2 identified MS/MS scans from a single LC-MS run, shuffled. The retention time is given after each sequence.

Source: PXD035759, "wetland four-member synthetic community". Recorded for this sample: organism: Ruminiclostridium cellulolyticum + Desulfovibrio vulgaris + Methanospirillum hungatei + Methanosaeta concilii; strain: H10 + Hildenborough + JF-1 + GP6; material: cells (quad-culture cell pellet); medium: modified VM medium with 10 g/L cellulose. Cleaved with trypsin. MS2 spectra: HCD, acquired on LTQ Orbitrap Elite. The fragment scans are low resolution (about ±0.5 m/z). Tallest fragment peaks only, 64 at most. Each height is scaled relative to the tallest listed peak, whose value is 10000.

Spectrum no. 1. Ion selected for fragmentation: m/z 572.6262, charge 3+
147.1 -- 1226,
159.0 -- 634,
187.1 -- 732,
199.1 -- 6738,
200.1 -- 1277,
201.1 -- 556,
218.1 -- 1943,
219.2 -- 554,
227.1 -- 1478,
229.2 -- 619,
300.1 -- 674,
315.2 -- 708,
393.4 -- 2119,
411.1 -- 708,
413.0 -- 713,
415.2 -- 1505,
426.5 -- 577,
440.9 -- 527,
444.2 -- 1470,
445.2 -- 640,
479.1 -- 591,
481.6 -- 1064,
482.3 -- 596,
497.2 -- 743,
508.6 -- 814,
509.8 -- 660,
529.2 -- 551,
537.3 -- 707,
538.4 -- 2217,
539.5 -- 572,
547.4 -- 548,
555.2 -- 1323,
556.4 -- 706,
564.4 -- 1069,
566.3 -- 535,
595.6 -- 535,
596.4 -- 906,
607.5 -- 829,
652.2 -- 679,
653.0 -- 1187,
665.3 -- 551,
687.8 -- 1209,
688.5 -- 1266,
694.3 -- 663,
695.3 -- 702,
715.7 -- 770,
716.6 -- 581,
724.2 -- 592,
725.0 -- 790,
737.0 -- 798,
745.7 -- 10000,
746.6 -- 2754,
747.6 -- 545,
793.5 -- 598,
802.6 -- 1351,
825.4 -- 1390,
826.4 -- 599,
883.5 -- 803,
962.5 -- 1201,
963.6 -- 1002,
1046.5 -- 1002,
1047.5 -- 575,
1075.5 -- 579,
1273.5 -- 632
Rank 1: LIDALDLHW(diox)YPEAK - 0.90
What each peak is:
  147.1 y1
  199.1 a2
  218.1 y2
  227.1 b2
  444.2 y4
  481.6 y7²⁺
  538.4 y8²⁺
  555.2 b9²⁺
  607.5 y5
  687.8 y11²⁺
  745.7 y12²⁺
  825.4 y6
  826.4 y6 M+1
  962.5 y7
  1075.5 y8
Retention time: 46.7 min

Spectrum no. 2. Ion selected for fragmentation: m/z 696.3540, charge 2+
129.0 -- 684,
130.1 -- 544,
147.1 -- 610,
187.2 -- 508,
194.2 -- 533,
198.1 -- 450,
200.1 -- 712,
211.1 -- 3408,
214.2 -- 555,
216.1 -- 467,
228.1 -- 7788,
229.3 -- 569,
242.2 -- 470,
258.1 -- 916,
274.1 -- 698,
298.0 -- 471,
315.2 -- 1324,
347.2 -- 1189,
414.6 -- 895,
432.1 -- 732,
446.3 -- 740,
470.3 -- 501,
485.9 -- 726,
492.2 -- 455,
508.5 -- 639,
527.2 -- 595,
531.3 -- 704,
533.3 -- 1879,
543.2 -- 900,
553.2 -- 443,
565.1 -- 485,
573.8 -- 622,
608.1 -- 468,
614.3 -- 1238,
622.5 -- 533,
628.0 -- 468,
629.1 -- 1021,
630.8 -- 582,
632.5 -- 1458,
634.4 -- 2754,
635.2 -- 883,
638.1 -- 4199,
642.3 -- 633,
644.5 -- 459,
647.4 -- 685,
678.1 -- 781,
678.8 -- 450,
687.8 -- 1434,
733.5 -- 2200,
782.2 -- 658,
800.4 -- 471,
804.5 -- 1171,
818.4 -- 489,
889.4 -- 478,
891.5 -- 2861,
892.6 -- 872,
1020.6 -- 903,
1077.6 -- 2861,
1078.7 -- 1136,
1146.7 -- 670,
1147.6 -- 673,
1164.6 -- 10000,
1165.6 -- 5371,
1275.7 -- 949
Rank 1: VQSGESAVTSVAEK - 0.99
What each peak is:
  129.0 y1-H2O
  147.1 y1
  200.1 a2
  211.1 b2-NH3
  228.1 b2
  258.1 y2-H2O
  315.2 b3
  347.2 y3
  446.3 y4
  533.3 y5
  634.4 y6
  638.1 y13-H2O²⁺
  642.3 b7-NH3
  733.5 y7
  804.5 y8
  891.5 y9
  892.6 y9 M+1
  1020.6 y10
  1077.6 y11
  1078.7 y11 M+1
  1146.7 y12-H2O
  1147.6 y12-NH3
  1164.6 y12
  1165.6 y12 M+1
Retention time: 16.7 min